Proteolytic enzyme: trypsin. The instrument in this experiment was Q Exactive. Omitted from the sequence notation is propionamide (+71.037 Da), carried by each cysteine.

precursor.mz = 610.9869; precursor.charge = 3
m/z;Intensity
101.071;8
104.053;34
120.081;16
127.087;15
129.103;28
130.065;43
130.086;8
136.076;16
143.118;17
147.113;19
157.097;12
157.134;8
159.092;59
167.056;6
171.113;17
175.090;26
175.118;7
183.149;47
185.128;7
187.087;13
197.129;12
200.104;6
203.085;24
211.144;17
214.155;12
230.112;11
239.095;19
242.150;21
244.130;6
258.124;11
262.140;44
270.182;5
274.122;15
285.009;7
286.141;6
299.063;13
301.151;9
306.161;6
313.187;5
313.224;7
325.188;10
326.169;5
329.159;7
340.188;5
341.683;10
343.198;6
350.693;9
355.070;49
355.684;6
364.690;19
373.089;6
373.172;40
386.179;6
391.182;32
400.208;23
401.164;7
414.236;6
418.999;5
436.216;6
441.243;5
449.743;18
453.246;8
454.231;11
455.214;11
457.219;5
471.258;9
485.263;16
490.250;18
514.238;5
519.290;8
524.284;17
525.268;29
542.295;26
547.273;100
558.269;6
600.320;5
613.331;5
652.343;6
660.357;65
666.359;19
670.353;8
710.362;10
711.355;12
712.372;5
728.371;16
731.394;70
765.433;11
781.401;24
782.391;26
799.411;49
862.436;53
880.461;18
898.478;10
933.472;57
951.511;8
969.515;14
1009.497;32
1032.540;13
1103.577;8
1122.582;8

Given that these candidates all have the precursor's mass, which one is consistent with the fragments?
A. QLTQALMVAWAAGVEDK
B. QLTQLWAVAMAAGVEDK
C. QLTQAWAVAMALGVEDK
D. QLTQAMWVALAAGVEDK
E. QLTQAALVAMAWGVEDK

QLTQAWAVAMALGVEDK (C). Matched b and y fragment ions: 9 for A, 8 for B, 19 for C, 9 for D and 10 for E.

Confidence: secure
Matched peaks:
ion	m/z
y1	147.113
y2	262.140
y3	391.182
y4	490.250
y5	547.273
y6	660.357
y7	731.394
y8	862.436
y9	933.472
y10	1032.540
y11	1103.577
b2	242.150
b3	343.198
b4	471.258
b5	542.295
b6	728.371
b7	799.411
b8	898.478
b9	969.515
y1-H2O	129.103
y1-NH3	130.086
y2-H2O	244.130
y3-H2O	373.172
b3-H2O	325.188
b3-NH3	326.169
b4-H2O	453.246
b4-NH3	454.231
b5-H2O	524.284
b5-NH3	525.268
b6-H2O	710.362
b7-H2O	781.401
b7-NH3	782.391
b8-H2O	880.461
b9-H2O	951.511
a1	101.071
a2	214.155
int. AV-CO	143.118
int. GV	157.097
int. AL-CO	157.134
int. AV	171.113
int. AM-CO	175.090
int. AL	185.128
int. QA	200.104
int. AM	203.085
int. TQ	230.112
int. AW	258.124
int. LGV	270.182
int. AMA	274.122
int. GVE	286.141
int. TQA	301.151
int. AWA	329.159
int. QAW	386.179
int. GVED	401.164
int. LTQA	414.236
int. QAWA	457.219
M immonium	104.053
W immonium	159.092